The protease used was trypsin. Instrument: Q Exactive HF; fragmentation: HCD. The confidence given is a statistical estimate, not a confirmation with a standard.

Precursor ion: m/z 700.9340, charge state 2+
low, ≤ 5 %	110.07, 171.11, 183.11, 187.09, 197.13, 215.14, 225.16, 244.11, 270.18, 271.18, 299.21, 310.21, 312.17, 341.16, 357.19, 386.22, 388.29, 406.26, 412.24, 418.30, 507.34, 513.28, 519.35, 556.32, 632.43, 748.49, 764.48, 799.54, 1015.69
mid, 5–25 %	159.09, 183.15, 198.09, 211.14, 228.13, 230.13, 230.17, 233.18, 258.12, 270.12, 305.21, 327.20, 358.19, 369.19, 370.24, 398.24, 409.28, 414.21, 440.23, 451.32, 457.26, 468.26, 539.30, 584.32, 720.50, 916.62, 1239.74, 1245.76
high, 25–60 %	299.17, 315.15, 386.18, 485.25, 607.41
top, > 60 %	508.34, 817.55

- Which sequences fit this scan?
  AWGAVVPLVGK[TMTpro] (0.99)

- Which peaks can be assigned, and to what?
  159.09 = imm. W, 171.11 = int. AV, 183.15 = int. PL-CO, 197.13 = int. VP, 211.14 = int. PL, 228.13 = int. GAV, 230.13 = a2, 244.11 = int. WG, 258.12 = b2, 270.18 = int. AVV, 305.21 = whole tag, 310.21 = int. VPL, 315.15 = b3, 327.20 = int. GAVV, 358.19 = a4, 386.18 = b4, 409.28 = y5 2+, 414.21 = int. WGAV, 451.32 = y1, 457.26 = a5, 485.25 = b5, 508.34 = y2, 556.32 = a6, 584.32 = b6, 607.41 = y3, 720.50 = y4, 817.55 = y5, 916.62 = y6, 1015.69 = y7

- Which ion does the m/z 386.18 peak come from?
  The ion at m/z 386.18 is b4, corresponding to the first 4 residues (AWGA), charge 1+.

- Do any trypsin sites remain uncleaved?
  It has none.

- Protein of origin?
  CYFIP-related Rac1 interactor B (CYRIB, Q9NUQ9), residues 79 to 89.

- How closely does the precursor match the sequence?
  theoretical_mz=700.9329; error=+1.6 ppm.